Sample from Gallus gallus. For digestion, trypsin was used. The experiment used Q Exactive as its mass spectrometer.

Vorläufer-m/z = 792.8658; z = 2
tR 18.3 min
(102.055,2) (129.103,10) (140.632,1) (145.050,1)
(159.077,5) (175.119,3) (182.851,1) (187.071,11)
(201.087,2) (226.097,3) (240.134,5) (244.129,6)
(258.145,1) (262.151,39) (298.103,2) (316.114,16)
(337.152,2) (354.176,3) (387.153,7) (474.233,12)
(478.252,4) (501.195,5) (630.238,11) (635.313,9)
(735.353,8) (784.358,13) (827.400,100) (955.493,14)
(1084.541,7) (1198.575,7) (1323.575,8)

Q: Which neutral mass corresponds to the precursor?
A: Evaluating 2 × (m/z − 1.00728) gives 1583.717 Da.

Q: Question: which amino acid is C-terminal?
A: Arginine, symbol R.

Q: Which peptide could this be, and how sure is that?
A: {"DAEANEKPGAQPDSR": "99%"}

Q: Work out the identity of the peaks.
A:
102.06: immonium E
159.08: a2
175.12: y1
187.07: b2
201.09: AE internal
240.13: EK-H2O internal
258.15: EK internal
262.15: y2
298.10: b3-H2O
316.11: b3
354.18: PGAQ internal
387.15: b4
474.23: y4
478.25: y9^2
501.20: b5
630.24: b6
635.31: y12^2
735.35: y14^2
784.36: p-NH3^2
827.40: y8
955.49: y9
1084.54: y10
1198.58: y11
1323.58: b13